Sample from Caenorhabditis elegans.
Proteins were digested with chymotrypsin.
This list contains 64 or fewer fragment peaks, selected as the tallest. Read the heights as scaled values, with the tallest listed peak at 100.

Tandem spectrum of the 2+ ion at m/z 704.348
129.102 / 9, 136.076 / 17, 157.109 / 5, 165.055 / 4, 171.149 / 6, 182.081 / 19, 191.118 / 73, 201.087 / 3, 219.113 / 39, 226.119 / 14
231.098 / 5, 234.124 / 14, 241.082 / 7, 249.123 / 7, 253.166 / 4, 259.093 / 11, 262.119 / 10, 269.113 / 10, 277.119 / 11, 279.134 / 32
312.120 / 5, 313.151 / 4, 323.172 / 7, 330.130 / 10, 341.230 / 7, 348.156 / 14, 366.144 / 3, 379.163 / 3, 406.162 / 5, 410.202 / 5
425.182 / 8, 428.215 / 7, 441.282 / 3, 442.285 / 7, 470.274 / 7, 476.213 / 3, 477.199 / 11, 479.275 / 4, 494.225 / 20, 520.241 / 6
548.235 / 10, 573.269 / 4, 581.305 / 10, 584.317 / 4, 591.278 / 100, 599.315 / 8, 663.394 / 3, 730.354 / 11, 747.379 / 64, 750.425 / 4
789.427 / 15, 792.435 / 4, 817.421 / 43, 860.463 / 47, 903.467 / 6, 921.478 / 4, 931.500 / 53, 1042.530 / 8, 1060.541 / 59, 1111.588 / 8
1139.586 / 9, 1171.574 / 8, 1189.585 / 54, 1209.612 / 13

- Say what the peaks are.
    182.081 y1 +Y
  269.113 y2 +S
  494.225 y4 +PQ
  591.278 y5 +P
  747.379 y6 +R
  860.463 y7 +I
  931.500 y8 +A
  1060.541 y9 +E
  1189.585 y10 +E
  219.113 b2 +AF
  348.156 b3 +E
  477.199 b4 +E
  548.235 b5 +A
  817.421 b7 +IR
  1139.586 b10 +PPQ
  379.163 y3-H2O
  476.213 y4-H2O
  573.269 y5-H2O
  730.354 y6-NH3
  1042.530 y9-H2O
  1171.574 y10-H2O
  191.118 a2
  520.241 a5
  789.427 a7
  1111.588 a10
  201.087 EA internal
  226.119 PQ internal
  231.098 EE-CO internal
  241.082 EE-H2O internal
  249.123 FE-CO internal
  259.093 EE internal
  277.119 FE internal
  312.120 EEA-H2O internal
  313.151 PQS internal
  323.172 PPQ internal
  330.130 EEA internal
  341.230 AIR internal
  406.162 FEE internal
  410.202 PPQS internal
  470.274 EAIR internal
  479.275 RPPQ internal
  136.076 Y immonium

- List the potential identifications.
  AFEEAIRPPQSY - 0.99

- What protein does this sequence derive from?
  Deltamethrin resistance protein prag01 domain-containing protein (CELE_F23H11.5, O01917), residues 81 to 92.

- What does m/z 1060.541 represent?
  The m/z 1060.541 peak is y9, meaning the last 9 residues (EAIRPPQSY), charge 1+.

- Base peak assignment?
  m/z 591.278 is identified as y5, representing the last 5 residues (PPQSY), charge 1+.

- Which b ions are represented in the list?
  b2, b3, b4, b5, b7 and b10.